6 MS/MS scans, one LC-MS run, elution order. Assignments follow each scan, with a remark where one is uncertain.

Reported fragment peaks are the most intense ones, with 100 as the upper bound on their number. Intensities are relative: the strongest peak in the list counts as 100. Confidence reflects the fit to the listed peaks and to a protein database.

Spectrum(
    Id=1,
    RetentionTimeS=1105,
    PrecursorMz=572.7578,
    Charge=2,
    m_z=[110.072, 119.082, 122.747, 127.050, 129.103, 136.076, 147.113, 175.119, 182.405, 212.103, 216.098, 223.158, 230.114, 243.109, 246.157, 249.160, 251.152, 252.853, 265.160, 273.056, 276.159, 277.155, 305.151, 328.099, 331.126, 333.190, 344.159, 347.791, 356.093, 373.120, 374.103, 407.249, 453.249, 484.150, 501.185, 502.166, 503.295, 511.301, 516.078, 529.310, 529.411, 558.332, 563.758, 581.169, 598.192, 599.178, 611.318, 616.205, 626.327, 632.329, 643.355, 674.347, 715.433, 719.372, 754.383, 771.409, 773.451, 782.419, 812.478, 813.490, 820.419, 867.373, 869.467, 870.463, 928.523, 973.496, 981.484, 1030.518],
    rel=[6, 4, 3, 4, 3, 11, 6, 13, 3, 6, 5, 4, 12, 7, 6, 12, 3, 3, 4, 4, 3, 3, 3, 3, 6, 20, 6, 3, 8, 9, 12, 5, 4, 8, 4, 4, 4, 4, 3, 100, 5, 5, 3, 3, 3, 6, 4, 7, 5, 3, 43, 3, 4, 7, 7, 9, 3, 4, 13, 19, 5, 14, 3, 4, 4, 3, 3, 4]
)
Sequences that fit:
- C(+39.99)ETQNPVSAR, 75%
- none of these, 25%
Ions assigned: y5 529.31; y6 643.36; y3 333.19; y1 175.12; b3 374.10; TQ internal 230.11; y7 771.41; b4-H2O 484.15; b3-H2O 356.09; b5 616.21; y7-NH3 754.38; QN internal 243.11; y2 246.16; NP internal 212.10; b5-NH3 599.18; TQN internal 344.16; y6-NH3 626.33; b4 502.17; b2 273.06; y5-H2O 511.30; y5^2+ 265.16; prec-H2O^2+ 563.76; b5-H2O 598.19

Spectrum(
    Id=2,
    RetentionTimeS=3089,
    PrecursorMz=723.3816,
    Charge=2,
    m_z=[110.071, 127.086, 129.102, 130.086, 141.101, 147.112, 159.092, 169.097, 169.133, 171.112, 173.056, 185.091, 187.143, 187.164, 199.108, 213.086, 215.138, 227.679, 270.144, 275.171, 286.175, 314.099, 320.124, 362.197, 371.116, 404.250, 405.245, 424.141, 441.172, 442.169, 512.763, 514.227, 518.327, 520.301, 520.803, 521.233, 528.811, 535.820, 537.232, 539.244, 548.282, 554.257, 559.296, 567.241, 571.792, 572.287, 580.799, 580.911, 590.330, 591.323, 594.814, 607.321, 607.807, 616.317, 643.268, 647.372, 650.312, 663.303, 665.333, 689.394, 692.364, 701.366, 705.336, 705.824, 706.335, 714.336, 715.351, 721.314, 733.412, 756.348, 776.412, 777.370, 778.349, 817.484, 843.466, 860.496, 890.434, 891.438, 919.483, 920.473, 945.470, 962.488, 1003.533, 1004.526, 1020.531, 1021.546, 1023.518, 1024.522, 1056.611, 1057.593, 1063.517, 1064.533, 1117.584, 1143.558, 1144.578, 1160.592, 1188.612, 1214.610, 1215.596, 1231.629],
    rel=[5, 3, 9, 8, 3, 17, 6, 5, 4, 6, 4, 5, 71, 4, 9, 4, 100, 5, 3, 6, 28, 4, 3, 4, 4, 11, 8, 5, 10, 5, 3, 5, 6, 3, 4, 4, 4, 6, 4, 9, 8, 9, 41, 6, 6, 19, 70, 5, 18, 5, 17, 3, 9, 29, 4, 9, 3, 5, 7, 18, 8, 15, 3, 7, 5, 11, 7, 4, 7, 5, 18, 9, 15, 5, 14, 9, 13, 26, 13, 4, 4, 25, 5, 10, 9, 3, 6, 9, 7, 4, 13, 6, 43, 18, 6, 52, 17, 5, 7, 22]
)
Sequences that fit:
- TLAPTWEELSK(+43.01)K, 90%
Elemental formula: C65H104N16O21
Mass error: -5.2 ppm
Backbone bonds with an ion: 8 of 11
Source protein: Thioredoxin domain-containing protein 5 (TXNDC5, Q8NBS9)
Order not shown by the fragments: T1-L2, P4-T5, S10-K11
Ions assigned: b2 215.14; a2 187.14; y9^2+ 580.80; y9 1160.59; y10^2+ 616.32; b3 286.18; y7 962.49; y10 1231.63; y9-NH3^2+ 572.29; y9-NH3 1143.56; y6 776.41; y1 147.11; y5 647.37; y1-H2O 129.10; PT internal 199.11; y10-NH3^2+ 607.81; y3 405.25; y1-NH3 130.09; y4 518.33; PT-CO internal 171.11; y9-H2O^2+ 571.79; imm. W 159.09; b9-H2O 1023.52; PTWEEL internal 756.35; y10-NH3 1214.61; AP internal 169.10; PTWE internal 514.23; y7-NH3 945.47; PTWEE internal 643.27; AP-CO internal 141.10; APT internal 270.14

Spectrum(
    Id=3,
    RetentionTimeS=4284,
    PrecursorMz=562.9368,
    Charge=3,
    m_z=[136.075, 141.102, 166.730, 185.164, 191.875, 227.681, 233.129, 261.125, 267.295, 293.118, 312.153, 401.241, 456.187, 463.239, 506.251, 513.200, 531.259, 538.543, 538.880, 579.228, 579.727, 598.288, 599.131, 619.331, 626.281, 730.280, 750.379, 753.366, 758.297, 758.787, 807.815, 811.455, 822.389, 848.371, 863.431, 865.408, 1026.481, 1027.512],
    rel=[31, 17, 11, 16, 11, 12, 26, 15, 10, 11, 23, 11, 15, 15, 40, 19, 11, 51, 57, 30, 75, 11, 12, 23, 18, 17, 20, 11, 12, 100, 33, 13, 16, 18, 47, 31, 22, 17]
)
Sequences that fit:
- YGYEIPVDMLC(+57.02)K(+43.01)R, 90%
Elemental formula: C74H115N19O22S2
Mass error: -1.2 ppm
Backbone bonds with an ion: 6 of 12
Source protein: Proteasome subunit alpha type-6 (PSMA6, P60900)
Order not shown by the fragments: Y1-E4, P6-V7, C11-R13
Ions assigned: y3 506.25; imm. Y 136.08; y6 865.41; PVD internal 312.15; y4 619.33; y5 750.38; b4 513.20; b5 626.28; y6-NH3 848.37; b7 822.39; y12-H2O^2+ 753.37; y8^2+ 531.26; a5 598.29

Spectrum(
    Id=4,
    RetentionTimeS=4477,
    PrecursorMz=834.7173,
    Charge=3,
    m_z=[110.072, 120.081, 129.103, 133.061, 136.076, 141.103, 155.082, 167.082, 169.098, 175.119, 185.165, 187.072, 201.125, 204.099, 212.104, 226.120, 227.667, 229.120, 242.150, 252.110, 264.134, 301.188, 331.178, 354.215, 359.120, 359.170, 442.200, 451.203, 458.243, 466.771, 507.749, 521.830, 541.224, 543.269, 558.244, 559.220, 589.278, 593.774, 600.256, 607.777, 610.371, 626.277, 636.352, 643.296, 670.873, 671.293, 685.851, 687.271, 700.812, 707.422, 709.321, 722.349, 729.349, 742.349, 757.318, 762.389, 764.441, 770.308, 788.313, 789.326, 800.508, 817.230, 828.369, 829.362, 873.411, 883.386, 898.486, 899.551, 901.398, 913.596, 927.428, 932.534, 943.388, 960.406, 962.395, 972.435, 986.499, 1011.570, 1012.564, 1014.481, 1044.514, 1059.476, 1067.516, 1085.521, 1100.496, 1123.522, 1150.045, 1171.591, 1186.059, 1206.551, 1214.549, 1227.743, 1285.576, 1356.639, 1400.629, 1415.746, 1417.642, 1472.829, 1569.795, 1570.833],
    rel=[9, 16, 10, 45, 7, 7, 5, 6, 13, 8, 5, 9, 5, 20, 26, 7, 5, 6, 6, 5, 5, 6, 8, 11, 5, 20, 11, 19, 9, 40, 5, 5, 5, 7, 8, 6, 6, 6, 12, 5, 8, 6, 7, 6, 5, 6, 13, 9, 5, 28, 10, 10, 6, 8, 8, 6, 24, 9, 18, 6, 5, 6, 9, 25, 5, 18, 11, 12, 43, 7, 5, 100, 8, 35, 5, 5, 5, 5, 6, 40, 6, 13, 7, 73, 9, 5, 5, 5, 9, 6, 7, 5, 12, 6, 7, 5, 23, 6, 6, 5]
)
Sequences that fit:
- GGHFC(+57.02)GATLIAPNFVMSAAHC(+57.02)VAN, 99%
Elemental formula: C108H164N32O31S3
Mass error: -4.1 ppm
Backbone bonds with an ion: 15 of 23
Source protein: Neutrophil elastase (ELANE, P08246)
Peptide ends: one end was not made by the enzyme
Order not shown by the fragments: G1-H3, F4-A7, P12-N13, S17-A18, H20-C21
Ions assigned: b11 1085.52; y1 133.06; b9 901.40; b10 1014.48; y9 960.41; PN internal 212.10; y8 829.36; y13 1417.64; PNF internal 359.17; y2 204.10; b9^2+ 451.20; b8 788.31; b9-H2O 883.39; imm. F 120.08; y10 1059.48; AP internal 169.10; y5 600.26; b9-H2O^2+ 442.20; b14^2+ 722.35; y13^2+ 709.32; b8-H2O 770.31; y22-NH3^2+ 1186.06; imm. H 110.07; y2-NH3 187.07; PNFV internal 458.24; b7 687.27; b21^2+ 1100.50; y9-NH3 943.39; AP-CO internal 141.10; b11-H2O 1067.52; y13-NH3 1400.63; y23-NH3^2+ 1214.55; b11^2+ 543.27; PNFVM internal 589.28; y6 671.29; y11 1206.55; b10^2+ 507.75; a9 873.41; b22^2+ 1150.05; b3 252.11; y13-NH3^2+ 700.81

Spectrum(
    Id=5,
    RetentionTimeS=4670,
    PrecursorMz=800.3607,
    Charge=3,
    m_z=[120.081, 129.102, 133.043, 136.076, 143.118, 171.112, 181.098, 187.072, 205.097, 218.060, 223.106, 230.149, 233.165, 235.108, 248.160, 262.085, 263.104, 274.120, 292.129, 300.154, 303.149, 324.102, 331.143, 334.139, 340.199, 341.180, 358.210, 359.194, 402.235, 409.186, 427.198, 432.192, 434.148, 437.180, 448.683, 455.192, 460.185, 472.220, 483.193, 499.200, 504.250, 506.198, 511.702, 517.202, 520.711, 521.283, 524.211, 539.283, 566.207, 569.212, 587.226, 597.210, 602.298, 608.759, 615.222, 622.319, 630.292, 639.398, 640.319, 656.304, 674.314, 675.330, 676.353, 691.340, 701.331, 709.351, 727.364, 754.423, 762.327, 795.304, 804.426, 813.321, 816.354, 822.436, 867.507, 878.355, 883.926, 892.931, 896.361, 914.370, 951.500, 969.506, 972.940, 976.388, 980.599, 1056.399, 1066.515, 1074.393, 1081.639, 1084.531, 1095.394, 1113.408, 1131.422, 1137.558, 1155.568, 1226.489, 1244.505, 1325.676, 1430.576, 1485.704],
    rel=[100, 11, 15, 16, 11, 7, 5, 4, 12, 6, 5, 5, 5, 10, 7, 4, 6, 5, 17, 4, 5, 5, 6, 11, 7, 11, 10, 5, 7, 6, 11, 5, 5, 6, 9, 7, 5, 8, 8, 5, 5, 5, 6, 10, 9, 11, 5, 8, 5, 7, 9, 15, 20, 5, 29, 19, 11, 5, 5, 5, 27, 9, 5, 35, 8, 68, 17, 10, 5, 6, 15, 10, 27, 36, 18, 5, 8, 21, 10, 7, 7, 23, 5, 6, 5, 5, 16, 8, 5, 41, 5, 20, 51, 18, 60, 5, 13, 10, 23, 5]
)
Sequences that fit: no reliable match

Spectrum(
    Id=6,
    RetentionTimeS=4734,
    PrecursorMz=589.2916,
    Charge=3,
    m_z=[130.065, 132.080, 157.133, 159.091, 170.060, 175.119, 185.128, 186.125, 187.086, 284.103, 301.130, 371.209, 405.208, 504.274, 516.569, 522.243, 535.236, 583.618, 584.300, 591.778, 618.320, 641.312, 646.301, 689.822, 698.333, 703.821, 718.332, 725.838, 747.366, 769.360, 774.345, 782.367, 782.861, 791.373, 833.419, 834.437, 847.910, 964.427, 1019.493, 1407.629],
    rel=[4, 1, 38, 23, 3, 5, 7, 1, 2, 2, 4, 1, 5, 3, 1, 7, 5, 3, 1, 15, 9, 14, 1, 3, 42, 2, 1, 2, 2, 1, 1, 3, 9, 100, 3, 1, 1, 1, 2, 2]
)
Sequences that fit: no confident match

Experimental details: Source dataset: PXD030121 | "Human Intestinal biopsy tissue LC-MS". Species sampled: Homo sapiens. Proteomic analysis of colon biopsy tissue from ulcerative colitis patients, comparing responders and non-responders to infliximab, and severe versus mild disease without infliximab history. The aim is to identify candidate drug targets and predictors of non-response to infliximab. Sample conditions: material: colon biopsy tissue; clinical group: severe ulcerative colitis; treatment: none (no infliximab history). The digesting enzyme was trypsin. MS instrument: Orbitrap Exploris 480 | fragmentation: HCD.